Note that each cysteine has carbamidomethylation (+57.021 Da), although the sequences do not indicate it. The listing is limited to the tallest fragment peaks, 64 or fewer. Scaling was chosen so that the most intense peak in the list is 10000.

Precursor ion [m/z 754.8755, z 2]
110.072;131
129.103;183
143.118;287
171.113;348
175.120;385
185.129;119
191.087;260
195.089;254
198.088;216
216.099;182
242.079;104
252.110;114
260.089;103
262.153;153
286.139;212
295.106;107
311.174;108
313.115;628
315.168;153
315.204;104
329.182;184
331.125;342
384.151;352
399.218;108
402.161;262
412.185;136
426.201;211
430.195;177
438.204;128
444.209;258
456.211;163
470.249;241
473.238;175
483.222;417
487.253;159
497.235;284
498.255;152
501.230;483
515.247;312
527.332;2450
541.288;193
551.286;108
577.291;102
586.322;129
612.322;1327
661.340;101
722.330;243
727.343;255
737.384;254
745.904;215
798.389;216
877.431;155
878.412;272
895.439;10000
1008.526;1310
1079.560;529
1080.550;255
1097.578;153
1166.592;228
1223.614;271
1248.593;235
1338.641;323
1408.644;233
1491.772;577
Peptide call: VADGSALPADAAAHSR [almost certain]
Monoisotopic mass: 1507.7379 Da; Precursor mass error: -1.0 ppm; Matched intensity: 69%; From protein: Lysine--tRNA ligase (lysS, A0ABY3Z3N2); Location: 388-403; Organism: Streptomyces rimosus; Measured neutral mass: 1507.736 Da; Order not fixed by the main ion series: V1-A2, A13-H14
Peak labels: 895.439 = y9 | 612.322 = y6 | 1008.526 = y10 | 1079.560 = y11 | 501.230 = b6 | 483.222 = b6-H2O | 175.120 = y1 | 171.113 = b2 | 331.125 = int. ADGS | 1338.641 = y14 | 143.118 = a2 | 497.235 = int. PADAAA | 878.412 = y9-NH3 | 1223.614 = y13 | 727.343 = y7 | 470.249 = y4 | 1166.592 = y12 | 198.088 = int. GSA-H2O | 798.389 = y8 | 286.139 = b3 | 426.201 = int. PADAA | 541.288 = y5 | 329.182 = int. GSAL | 216.099 = int. GSA | 430.195 = b5 | 473.238 = a6 | 877.431 = y9-H2O | 262.153 = y2 | 412.185 = b5-H2O | 110.072 = imm(H) | 185.129 = int. AL | 242.079 = int. DGS-H2O | 260.089 = int. DGS

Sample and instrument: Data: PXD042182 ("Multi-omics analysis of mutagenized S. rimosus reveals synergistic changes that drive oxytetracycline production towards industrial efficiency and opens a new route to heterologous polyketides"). The biological source of the sample is Streptomyces rimosus subsp. rimosus. Recorded for this sample: material: cells. Protease used: trypsin. Analysis was carried out on Q Exactive HF. These are deconvoluted peaks, so an ion of higher charge, the precursor included, can appear at its 1+ m/z.